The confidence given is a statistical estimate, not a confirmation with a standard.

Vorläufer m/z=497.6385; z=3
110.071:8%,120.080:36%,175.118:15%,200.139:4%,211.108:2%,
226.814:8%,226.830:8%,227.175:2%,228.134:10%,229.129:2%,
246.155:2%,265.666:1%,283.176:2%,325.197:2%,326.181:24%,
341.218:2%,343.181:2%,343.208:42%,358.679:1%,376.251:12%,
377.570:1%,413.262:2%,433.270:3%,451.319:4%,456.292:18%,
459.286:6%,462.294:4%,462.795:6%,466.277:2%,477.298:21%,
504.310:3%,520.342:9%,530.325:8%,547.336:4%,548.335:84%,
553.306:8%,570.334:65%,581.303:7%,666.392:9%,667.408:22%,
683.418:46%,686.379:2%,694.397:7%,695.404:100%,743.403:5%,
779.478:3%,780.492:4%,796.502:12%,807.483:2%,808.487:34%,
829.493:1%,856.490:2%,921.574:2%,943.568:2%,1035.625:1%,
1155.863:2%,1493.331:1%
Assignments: 695.404 = b4, 548.335 = b3, 570.334 = y5, 683.418 = y6, 343.208 = y3, 120.080 = imm. F, 808.487 = b5, 326.181 = y3-17, 667.408 = a4, 477.298 = b2, 456.292 = y4, 175.118 = y1, 796.502 = y7, 376.251 = b1, 228.134 = LN internal, 666.392 = y6-17, 520.342 = a3, 553.306 = y5-17, 530.325 = b3-18, 459.286 = b2-18, 200.139 = LN-28 internal, 780.492 = a5, 779.478 = y7-17, 246.155 = y2, 341.218 = LLN internal, 227.175 = LL internal, 229.129 = y2-17, 921.574 = b6, 325.197 = y3-18, 943.568 = y8
Assignment: [+304.2071]-ATAFLLNIPAR [0.99]
Modifications: a TMTpro tag on the N-terminus
Chemical formula: C63[13C]7H116N16[15N]2O17
Precursor mass error: -0.3 ppm
Bonds covered: 10 of 10
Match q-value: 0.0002
Neutral mass: 1489.894 Da
Residues whose order the peaks leave open: none

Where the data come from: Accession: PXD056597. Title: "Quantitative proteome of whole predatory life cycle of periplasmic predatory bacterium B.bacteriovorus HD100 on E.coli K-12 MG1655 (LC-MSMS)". The sample was taken from Bdellovibrio bacteriovorus HD100. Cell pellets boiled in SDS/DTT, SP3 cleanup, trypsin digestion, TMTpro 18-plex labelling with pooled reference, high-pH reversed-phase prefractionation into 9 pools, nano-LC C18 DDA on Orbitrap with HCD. Experimental condition: strain: HD100 and K-12 MG1655; material: cell pellet; genotype: wild type; medium: Ca/HEPES buffer. Digested with trypsin. Analysis was carried out on Orbitrap Fusion Lumos.